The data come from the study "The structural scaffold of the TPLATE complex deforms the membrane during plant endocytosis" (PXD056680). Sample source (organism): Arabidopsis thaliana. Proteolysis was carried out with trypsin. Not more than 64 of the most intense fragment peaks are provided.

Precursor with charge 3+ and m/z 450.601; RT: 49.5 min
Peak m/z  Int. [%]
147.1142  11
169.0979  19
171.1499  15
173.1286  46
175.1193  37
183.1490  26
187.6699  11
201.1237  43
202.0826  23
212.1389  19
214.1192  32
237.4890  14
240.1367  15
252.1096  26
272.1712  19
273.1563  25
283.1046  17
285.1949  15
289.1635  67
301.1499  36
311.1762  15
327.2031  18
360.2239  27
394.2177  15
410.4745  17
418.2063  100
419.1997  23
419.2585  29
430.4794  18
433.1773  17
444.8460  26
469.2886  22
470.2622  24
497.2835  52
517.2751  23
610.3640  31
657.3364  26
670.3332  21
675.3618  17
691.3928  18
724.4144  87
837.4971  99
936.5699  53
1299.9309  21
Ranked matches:
* LSGGVVINIHNVK, 0.99
Elemental formula: C60H104N18O17
Bond coverage: 8 of 12
Fragment annotation: y1 = 147.1142; a2 = 173.1286; b2 = 201.1237; internal SGG = 202.0826; internal GGV = 214.1192; b3-H2O = 240.1367; internal SGGV = 301.1499; internal VIN = 327.2031; y3 = 360.2239; y7++ = 419.2585; y4 = 497.2835; y5 = 610.3640; y6 = 724.4144; y7 = 837.4971; y8 = 936.5699